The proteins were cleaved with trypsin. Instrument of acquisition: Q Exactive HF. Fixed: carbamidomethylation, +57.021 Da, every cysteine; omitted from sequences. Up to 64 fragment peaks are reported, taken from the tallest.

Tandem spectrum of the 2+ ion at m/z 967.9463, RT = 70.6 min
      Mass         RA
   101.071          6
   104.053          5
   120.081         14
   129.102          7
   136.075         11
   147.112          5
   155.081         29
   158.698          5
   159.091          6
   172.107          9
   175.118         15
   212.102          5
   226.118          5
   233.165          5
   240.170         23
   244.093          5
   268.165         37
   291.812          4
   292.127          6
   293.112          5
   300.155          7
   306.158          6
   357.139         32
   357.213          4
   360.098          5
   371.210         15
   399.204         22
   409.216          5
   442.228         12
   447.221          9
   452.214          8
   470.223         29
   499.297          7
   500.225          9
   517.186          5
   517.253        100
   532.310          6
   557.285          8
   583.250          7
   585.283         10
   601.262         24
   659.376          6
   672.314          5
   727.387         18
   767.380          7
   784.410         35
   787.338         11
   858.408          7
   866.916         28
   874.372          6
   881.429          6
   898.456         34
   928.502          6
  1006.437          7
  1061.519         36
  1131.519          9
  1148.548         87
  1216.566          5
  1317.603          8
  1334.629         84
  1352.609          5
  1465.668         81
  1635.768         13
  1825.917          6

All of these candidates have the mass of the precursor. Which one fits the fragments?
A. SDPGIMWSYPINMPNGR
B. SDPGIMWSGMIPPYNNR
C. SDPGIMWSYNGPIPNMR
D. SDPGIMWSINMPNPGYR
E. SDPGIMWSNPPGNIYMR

C, peptide SDPGIMWSYNGPIPNMR. Tally of matched b and y ions: 13 for A, 12 for B, 17 for C, 12 for D and 13 for E.

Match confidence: very strong, 99%
Marked peaks: 175.118 [y1] | 306.158 [y2] | 517.253 [y4] | 727.387 [y6] | 784.410 [y7] | 898.456 [y8] | 1061.519 [y9] | 1148.548 [y10] | 1334.629 [y11] | 1465.668 [y12] | 1635.768 [y14] | 866.916 [y15^2] | 357.139 [b4] | 470.223 [b5] | 601.262 [b6] | 787.338 [b7] | 874.372 [b8] | 500.225 [y4-NH3] | 767.380 [y7-NH3] | 881.429 [y8-NH3] | 1131.519 [y10-NH3] | 1317.603 [y11-NH3] | 858.408 [y15-NH3^2] | 452.214 [b5-H2O] | 583.250 [b6-H2O] | 442.228 [a5] | 155.081 [PG internal] | 212.102 [PN internal] | 268.165 [PGI internal] | 399.204 [PGIM internal] | 585.283 [PGIMW internal] | 672.314 [PGIMWS internal] | 104.053 [imm. M] | 136.075 [imm. Y] | 159.091 [imm. W]